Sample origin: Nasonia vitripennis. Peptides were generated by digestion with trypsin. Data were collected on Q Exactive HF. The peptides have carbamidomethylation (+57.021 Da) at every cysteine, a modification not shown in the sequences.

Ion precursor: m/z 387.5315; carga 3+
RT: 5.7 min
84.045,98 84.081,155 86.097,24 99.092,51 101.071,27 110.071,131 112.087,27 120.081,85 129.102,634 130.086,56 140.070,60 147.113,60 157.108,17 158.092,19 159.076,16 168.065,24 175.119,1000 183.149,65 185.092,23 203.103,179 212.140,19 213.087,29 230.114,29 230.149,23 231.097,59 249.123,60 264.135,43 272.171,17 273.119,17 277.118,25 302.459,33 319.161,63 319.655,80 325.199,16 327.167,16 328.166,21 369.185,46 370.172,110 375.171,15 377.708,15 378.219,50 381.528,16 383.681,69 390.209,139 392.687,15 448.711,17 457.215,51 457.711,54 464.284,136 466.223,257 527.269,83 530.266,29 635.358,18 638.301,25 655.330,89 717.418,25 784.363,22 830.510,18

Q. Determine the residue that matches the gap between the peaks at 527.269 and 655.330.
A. Observed 128.061, residue mass 128.059, matched to glutamine (Q).

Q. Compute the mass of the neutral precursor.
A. 1159.573 Da, which is the difference m/z − 1.00728 multiplied by 3.

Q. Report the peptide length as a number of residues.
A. A total of 9 residues.

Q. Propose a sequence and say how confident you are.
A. TKFEQHSQR - 99%

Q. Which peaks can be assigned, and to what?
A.
| m/z | ion |
|---|---|
| 84.045 | E-H2O immonium |
| 84.081 | K-NH3 immonium |
| 101.071 | Q immonium |
| 110.071 | H immonium |
| 112.087 | R-NH3 immonium |
| 120.081 | F immonium |
| 157.108 | y1-H2O |
| 158.092 | y1-NH3 |
| 175.119 | y1 |
| 212.140 | b2-H2O |
| 230.149 | b2 |
| 249.123 | internal-FE-CO |
| 264.135 | y4++ |
| 277.118 | internal-FE |
| 319.161 | y5-H2O++ |
| 319.655 | y5-NH3++ |
| 328.166 | y5++ |
| 381.528 | precursor-H2O+++ |
| 383.681 | y6-H2O++ |
| 390.209 | y3 |
| 392.687 | y6++ |
| 457.215 | y7-H2O++ |
| 457.711 | y7-NH3++ |
| 466.223 | y7++ |
| 527.269 | y4 |
| 530.266 | y8++ |
| 638.301 | y5-NH3 |
| 655.330 | y5 |
| 784.363 | y6 |

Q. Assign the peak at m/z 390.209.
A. The peak at m/z 390.209 is assigned to y3, which represents the last 3 residues (SQR), charge 1+.

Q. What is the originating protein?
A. Dynamin-type G domain-containing protein (A0A7M7QSP6), residues 360 to 368; number of other genes with the same peptide: 4.

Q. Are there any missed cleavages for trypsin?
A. After K2; 1 in total.